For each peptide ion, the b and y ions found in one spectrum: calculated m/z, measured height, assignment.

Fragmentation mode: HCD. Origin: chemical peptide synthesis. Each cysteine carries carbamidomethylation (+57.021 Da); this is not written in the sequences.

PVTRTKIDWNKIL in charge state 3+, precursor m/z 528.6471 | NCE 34
132.102 652 y1
197.128 391 b2
245.186 369 y2
298.176 43 b3
342.214 195 b6^2+
373.281 109 y3
398.756 239 b7^2+
454.277 87 b4
456.269 369 b8^2+
549.309 261 b9^2+
606.330 369 b10^2+
670.378 999 b11^2+
673.403 65 y5
683.420 456 b6
694.406 109 y11^2+
726.920 152 b12^2+
743.941 87 y12^2+
788.430 43 y6
796.504 130 b7
901.514 65 y7
911.531 304 b8
1097.610 109 b9
1211.653 109 b10

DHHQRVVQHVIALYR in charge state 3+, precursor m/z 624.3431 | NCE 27
175.119 222 y1
253.093 555 b2
436.261 222 y7^2+
436.728 111 b7^2+
500.757 222 b8^2+
522.303 222 y4
569.287 555 b9^2+
618.821 555 b10^2+
635.388 888 y5
734.456 444 y6
741.439 444 y12^2+
809.968 999 y13^2+
871.515 222 y7
1000.507 222 b8

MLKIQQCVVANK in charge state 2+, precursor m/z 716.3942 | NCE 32
147.113 310 y1
245.132 230 b2
261.156 599 y2
332.193 729 y3
373.227 270 b3
431.261 390 y4
451.733 60 b7^2+
486.311 639 b4
501.267 70 b8^2+
530.330 90 y5
550.801 20 b9^2+
586.320 50 b10^2+
594.332 999 y10^2+
614.369 130 b5
650.874 230 y11^2+
690.360 270 y6
742.428 80 b6
818.419 310 y7
902.459 80 b7
946.477 749 y8
1001.527 150 b8
1059.562 759 y9
1100.595 180 b9
1171.633 150 b10
1187.656 290 y10
1285.676 50 b11
1300.741 40 y11

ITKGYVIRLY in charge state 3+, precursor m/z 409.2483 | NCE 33
182.081 138 y1
451.266 244 y3
506.303 128 y8^2+
556.827 53 y9^2+
563.319 32 b5
564.350 563 y4
663.419 244 y5
826.482 138 y6
883.504 999 y7
1011.599 21 y8

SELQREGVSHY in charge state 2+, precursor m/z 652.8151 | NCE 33
182.081 80 y1
217.082 250 b2
319.140 450 y2
330.166 30 b3
406.172 200 y3
488.236 30 y8^2+
544.778 130 y9^2+
562.278 320 b10^2+
614.326 70 b5
691.305 40 y6
743.368 70 b6
800.390 110 b7
847.406 80 y7
899.458 440 b8
975.464 60 y8
986.490 999 b9
1088.548 100 y9

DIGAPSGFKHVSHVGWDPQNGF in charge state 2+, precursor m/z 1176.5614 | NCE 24
286.140 50 b3
337.151 20 y3
357.177 30 b4
562.262 999 y5
677.289 100 y6
745.352 40 b8
838.421 20 b16^2+
873.446 20 b9
895.934 130 b17^2+
906.434 20 y16^2+
920.390 110 y8
998.477 460 y18^2+
1008.490 130 b19^2+
1019.458 40 y9
1033.995 40 y19^2+
1062.506 120 y20^2+
1065.511 140 b20^2+
1094.022 90 b21^2+
1109.574 80 b11
1119.048 220 y21^2+
1156.517 20 y10
1196.606 20 b12
1243.549 70 y11
1333.665 30 b13
1432.733 50 b14
1479.676 20 y13

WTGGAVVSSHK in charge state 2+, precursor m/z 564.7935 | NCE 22
147.113 40 y1
284.172 10 y2
288.134 549 b2
345.156 20 b3
371.204 30 y3
402.177 10 b4
421.230 170 y9^2+
458.236 100 y4
471.754 80 y10^2+
473.214 80 b5
557.304 180 y5
572.283 80 b6
656.373 170 y6
671.351 40 b7
727.410 50 y7
784.431 80 y8
841.453 999 y9
942.500 210 y10
982.474 30 b10

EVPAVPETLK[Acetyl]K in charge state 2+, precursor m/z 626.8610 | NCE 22
229.118 40 b2
397.208 20 b4
496.277 60 b5
512.805 999 y9^2+
757.445 250 y6
856.514 20 y7
1024.604 80 y9

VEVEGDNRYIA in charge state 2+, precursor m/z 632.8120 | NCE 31
203.139 30 y2
229.118 999 b2
328.187 110 b3
450.215 40 b8^2+
457.229 20 b4
518.757 10 y9^2+
522.303 20 y4
531.746 20 b9^2+
636.346 230 y5
751.373 60 y6
808.395 509 y7
899.422 50 b8
937.437 529 y8
1036.506 529 y9
1062.485 90 b9
1165.548 80 y10

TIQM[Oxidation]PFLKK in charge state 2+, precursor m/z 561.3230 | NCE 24
147.113 170 y1
215.139 490 b2
275.208 130 y2
343.198 200 b3
388.292 60 y3
454.257 789 y7^2+
490.233 140 b4
510.799 190 y8^2+
632.413 460 y5
734.354 40 b6
779.448 330 y6
847.438 100 b7
907.507 999 y7
975.533 50 b8